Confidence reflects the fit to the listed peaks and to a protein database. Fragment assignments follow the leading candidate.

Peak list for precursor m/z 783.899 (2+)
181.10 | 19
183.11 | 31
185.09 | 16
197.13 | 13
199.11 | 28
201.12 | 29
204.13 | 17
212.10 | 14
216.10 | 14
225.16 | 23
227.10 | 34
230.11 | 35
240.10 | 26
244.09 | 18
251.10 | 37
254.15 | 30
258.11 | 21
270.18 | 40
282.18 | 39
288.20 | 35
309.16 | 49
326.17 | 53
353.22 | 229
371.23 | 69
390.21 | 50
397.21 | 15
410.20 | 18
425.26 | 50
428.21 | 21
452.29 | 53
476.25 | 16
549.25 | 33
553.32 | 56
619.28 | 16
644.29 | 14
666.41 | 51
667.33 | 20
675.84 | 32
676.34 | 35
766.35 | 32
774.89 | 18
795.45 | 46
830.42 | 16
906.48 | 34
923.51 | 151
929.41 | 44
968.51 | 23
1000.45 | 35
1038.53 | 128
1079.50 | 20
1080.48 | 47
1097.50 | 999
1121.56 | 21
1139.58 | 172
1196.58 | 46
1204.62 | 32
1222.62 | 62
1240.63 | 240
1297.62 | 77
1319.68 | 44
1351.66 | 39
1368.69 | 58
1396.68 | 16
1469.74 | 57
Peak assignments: 288.20 is y(2) +LR, 425.26 is y(3) +H, 553.32 is y(4) +Q, 666.41 is y(5) +L, 795.45 is y(6) +E, 923.51 is y(7) +Q, 1038.53 is y(8) +D, 1139.58 is y(9) +T, 1240.63 is y(10) +T, 1368.69 is y(11) +Q, 1469.74 is y(12) +T, 199.11 is b(2) +PT, 428.21 is b(4) +QT, 644.29 is b(6) +TD, 906.48 is y(7)-NH3, 1222.62 is y(10)-H2O, 1351.66 is y(11)-NH3, 675.84 is y(11)-H2O++, 676.34 is y(11)-NH3++, 181.10 is b(2)-H2O, 309.16 is b(3)-H2O, 410.20 is b(4)-H2O, 774.89 is precursor-H2O++
Call: PTQTTDQELQHLR [0.99]
Elemental formula: C65H107N21O24; Matched intensity: 37%; Bond coverage: 11 of 12; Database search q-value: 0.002; Protein's organism: Saccharomyces cerevisiae; Measured neutral mass: 1565.783 Da; Order taken from the database: L12-R13

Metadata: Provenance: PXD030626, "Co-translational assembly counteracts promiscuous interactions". Organism: Saccharomyces cerevisiae. The sample: material: affinity pull-down eluate. Protein cleavage by trypsin. Note that the instrument was Orbitrap Fusion Lumos. The software merged each recognised isotope cluster into one peak at charge 1.